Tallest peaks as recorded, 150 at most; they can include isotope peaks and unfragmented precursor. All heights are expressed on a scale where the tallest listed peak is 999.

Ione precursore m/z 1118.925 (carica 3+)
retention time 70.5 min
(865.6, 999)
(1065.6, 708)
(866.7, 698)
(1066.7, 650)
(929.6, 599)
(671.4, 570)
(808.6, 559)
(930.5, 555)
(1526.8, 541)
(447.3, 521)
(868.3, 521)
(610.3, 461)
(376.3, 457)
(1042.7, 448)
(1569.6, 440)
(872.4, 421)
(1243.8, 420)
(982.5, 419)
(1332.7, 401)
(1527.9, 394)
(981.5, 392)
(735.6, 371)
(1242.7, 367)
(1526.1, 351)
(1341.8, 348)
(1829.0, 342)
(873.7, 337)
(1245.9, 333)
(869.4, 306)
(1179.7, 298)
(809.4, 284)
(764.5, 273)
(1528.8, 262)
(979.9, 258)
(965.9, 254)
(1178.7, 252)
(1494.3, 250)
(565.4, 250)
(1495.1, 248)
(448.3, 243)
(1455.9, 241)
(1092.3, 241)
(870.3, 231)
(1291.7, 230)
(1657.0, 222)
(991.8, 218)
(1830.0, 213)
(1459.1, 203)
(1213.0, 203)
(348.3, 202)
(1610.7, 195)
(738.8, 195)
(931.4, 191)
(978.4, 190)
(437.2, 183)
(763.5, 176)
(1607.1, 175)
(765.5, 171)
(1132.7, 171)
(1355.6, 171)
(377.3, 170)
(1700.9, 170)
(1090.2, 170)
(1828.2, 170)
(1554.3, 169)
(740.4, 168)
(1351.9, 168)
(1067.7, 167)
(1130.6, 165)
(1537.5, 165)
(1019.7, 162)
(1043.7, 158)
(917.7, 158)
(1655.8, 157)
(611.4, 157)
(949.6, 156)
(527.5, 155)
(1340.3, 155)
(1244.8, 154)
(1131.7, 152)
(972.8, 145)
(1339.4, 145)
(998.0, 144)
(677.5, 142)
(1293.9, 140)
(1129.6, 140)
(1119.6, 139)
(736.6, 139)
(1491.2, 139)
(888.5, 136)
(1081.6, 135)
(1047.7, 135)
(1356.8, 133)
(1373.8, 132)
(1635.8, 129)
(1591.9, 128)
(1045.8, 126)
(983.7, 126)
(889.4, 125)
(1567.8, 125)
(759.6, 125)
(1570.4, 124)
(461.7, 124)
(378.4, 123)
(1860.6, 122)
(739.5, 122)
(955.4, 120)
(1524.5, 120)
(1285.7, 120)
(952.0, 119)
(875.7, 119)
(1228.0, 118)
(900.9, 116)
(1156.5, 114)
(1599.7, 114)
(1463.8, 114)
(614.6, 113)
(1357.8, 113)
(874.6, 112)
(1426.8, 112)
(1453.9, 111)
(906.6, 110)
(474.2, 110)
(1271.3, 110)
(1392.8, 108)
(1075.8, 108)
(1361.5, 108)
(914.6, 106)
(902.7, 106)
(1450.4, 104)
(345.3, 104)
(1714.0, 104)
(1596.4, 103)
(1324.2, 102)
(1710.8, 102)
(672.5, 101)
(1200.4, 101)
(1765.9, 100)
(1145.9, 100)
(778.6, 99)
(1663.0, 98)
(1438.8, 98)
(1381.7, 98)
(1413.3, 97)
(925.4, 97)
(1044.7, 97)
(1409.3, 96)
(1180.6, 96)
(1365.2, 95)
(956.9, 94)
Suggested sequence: (+42.01)-SFVAYEELIK(+304.21)EGDTAILSLGHGSM(+15.99)VAVR
Estimated probability: 99%
Modified residues: acetylation on the N-terminus, an iTRAQ 8-plex tag on K10 and oxidation on M24
Elemental formula: C142[13C]7H240N37[15N]O47S
Calculated monoisotopic mass: 3353.7484 Da
Share of listed intensity explained: 24%
Bonds covered: 18 of 27
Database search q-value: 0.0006
Observed mass: 3353.753 Da
Order not fixed by the main ion series: S1-V3, I9-K10, G12-T14, S23-V25, A26-R28
Annotated peaks: y3 at 345.3 | a3 at 348.3 | b3 at 376.3 | b4 at 447.3 | b5 at 610.3 | b5 M+1 at 611.4 | y7 at 735.6 | y7 M+1 at 736.6 | b6 at 739.5 | b7 at 868.3 | b7 M+1 at 869.4 | y8 at 872.4 | y9 at 929.6 | b8 at 981.5 | y10 at 1042.7 | y10 M+1 at 1043.7 | y11 at 1129.6 | y12 at 1242.7 | b22(2+) at 1339.4 | y13 at 1355.6 | y13 M+1 at 1356.8 | y14 at 1426.8 | b10 at 1526.8 | b11 at 1655.8 | y18 at 1829.0 | y18 M+1 at 1830.0

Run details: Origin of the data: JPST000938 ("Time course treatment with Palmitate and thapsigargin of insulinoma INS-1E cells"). The specimen is from Rattus rattus. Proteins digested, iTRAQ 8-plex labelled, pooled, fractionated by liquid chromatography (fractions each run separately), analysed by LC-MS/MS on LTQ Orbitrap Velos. Experimental condition: material: INS-1E insulinoma cells; strain: INS-1E. Enzyme used for proteolysis: trypsin. Acquisition: CID on LTQ Orbitrap Velos. The fragment scans are low resolution (about ±0.5 m/z).